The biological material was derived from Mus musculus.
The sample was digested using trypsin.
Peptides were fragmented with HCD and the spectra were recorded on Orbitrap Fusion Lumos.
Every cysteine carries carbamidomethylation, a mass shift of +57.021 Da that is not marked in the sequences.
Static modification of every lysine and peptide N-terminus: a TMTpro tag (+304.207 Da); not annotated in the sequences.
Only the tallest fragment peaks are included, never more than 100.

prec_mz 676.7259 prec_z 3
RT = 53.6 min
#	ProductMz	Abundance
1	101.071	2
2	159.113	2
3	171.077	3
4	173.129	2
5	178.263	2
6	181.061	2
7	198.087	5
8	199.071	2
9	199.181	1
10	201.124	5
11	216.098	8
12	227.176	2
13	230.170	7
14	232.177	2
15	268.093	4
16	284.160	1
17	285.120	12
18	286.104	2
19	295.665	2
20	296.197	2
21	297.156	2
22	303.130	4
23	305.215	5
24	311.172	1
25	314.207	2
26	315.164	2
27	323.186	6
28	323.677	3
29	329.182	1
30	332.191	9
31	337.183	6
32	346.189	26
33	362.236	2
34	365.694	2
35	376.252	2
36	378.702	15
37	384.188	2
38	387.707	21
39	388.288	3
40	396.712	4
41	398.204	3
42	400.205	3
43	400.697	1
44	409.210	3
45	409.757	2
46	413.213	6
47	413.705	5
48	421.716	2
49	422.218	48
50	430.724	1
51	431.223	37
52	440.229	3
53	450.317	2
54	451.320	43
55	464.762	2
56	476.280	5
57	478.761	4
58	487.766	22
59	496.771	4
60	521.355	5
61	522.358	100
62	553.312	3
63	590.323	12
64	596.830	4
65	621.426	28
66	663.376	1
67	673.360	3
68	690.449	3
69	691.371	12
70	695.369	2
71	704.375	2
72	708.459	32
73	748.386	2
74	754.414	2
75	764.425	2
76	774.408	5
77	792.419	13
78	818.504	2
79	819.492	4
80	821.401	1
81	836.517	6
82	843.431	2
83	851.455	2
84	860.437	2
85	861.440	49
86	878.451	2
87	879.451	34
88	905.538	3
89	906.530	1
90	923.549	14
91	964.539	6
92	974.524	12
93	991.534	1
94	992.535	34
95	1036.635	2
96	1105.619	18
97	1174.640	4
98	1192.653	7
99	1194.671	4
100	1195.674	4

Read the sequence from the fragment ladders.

Converting the precursor at m/z 676.7259 (3+) to neutral mass gives 2027.156 Da.

y ions read from the C-terminal end; the starting point is water plus a proton (19.018):
y1 451.320: +432.302 = K(+304.21)
y2 522.358: +71.038 = A
y3 621.426: +99.068 = V
y4 708.459: +87.033 = S
y5 836.517: +128.058 = Q
y6 923.549: +87.032 = S
y7 1036.635: +113.086 = L/I
Whole peptide (MH+) minus the last y ion: 991.53 = a gap that this step does not resolve

b series, N-terminal end first, starting from the mass of a proton (1.007):
b1 362.236: +361.229 = G with the terminal +304.21
b2 476.280: +114.044 = N
b3 590.323: +114.043 = N
b4 691.371: +101.048 = T
b5 792.419: +101.048 = T
b6 879.451: +87.032 = S
b7 992.535: +113.084 = L/I
b8 1105.619: +113.084 = L/I
b9 1192.653: +87.034 = S

Spectrum assigned to GNNTTSLLSQSVAK (calc. 2027.151 Da). The steps do not tell L from I, so the letters chosen there are not shown by the ladders.

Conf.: firm
Peak assignments:
Imm-Q	101.07
internal SL-CO	173.13
internal NT-H2O	198.09
internal LL-CO	199.18
internal SL	201.12
internal NT	216.10
internal LL	227.18
internal SQS-H2O	285.12
internal SLL-H2O	296.20
internal SQS	303.13
cleaved tag	305.22
internal LSQ-H2O	311.17
internal SLL	314.21
internal LSQ	329.18
b1+	362.24
y5-H2O++	409.76
y1+	451.32
b2+	476.28
y2+	522.36
b3+	590.32
y3+	621.43
a4+	663.38
b4-H2O+	673.36
y4-H2O+	690.45
b4+	691.37
y4+	708.46
a5+	764.43
b5-H2O+	774.41
b5+	792.42
y5-H2O+	818.50
y5-NH3+	819.49
y5+	836.52
a6+	851.46
b6-H2O+	861.44
b6+	879.45
y6-H2O+	905.54
y6-NH3+	906.53
y6+	923.55
a7+	964.54
b7-H2O+	974.52
b7+	992.54
y7+	1036.64
b8+	1105.62
b9-H2O+	1174.64
b9+	1192.65